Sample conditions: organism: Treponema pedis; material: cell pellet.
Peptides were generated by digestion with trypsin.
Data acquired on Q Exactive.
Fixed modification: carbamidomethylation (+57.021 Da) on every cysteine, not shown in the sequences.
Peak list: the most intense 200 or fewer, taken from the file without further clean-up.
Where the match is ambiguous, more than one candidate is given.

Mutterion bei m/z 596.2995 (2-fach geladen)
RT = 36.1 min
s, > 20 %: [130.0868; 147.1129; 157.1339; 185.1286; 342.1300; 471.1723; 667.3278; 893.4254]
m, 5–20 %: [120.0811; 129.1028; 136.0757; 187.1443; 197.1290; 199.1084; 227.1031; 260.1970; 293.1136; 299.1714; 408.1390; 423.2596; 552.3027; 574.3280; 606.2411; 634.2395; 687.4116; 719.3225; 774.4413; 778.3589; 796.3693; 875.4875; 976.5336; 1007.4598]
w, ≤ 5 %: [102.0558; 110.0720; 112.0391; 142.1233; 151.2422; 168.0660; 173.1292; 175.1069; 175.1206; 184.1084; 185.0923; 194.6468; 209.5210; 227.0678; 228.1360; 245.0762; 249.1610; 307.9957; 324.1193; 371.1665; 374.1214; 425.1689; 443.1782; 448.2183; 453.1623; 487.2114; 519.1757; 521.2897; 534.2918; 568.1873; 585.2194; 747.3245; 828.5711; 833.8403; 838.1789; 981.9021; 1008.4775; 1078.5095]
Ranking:
- LANPEDEYLK (0.99)
PTMs: none; Monoisotopic mass: 1190.5819 Da; Precursor error: +2.1 ppm; Intensity explained: 74%; Backbone bonds with an ion: 9 of 9; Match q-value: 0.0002
Interpreted peaks: 893.4254: y7 | 157.1339: a2 | 185.1286: b2 | 147.1129: y1 | 130.0868: y1-NH3 | 342.1300: internal-PED | 471.1723: internal-PEDE | 667.3278: y5 | 634.2395: internal-PEDEY | 129.1028: y1-H2O | 423.2596: y3 | 136.0757: Imm-Y | 796.3693: y6 | 227.1031: internal-PE | 552.3027: y4 | 260.1970: y2 | 408.1390: internal-DEY | 1007.4598: y8 | 778.3589: y6-H2O | 293.1136: internal-EY | 299.1714: b3 | 199.1084: internal-PE-CO | 1078.5095: y9 | 227.0678: internal-ED-H2O | 245.0762: internal-ED | 747.3245: internal-PEDEYL | 324.1193: internal-PED-H2O | 374.1214: internal-EDE | 534.2918: y4-H2O | 102.0558: Imm-E